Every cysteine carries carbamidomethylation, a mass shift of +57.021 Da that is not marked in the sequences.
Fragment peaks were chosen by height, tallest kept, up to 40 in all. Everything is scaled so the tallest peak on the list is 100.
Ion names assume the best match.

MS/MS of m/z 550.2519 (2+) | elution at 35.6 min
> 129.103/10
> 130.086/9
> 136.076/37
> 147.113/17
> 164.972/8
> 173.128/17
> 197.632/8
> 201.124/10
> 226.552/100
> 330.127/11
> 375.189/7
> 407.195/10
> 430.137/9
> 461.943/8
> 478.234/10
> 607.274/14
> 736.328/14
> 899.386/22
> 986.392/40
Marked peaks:
m/z 147.113: y1 +K
m/z 407.195: y3 +ME
m/z 478.234: y4 +A
m/z 607.274: y5 +E
m/z 736.328: y6 +E
m/z 899.386: y7 +Y
m/z 201.124: b2 +IS
m/z 129.103: y1-H2O
m/z 130.086: y1-NH3
m/z 173.128: a2
m/z 136.076: imm. Y
Candidate: ISYEEAMEK
Probability: 0.99
Could also be: nothing close
Theoretical neutral mass: 1098.4903 Da; Mass error: -1.0 ppm; Explained intensity: 47%; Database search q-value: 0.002; Source protein: Aspartate--tRNA ligase (aspS, A0A1M7SV08); Protein positions: 269-277; Precursor neutral mass: 1098.489 Da

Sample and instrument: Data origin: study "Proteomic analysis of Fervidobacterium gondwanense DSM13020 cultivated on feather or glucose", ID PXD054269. Organism of origin: Fervidobacterium gondwanense DSM 13020. Experimental condition: strain: DSM 13020; genome: CP126501. Cleaved with trypsin. Instrument for these spectra: Orbitrap Exploris 480.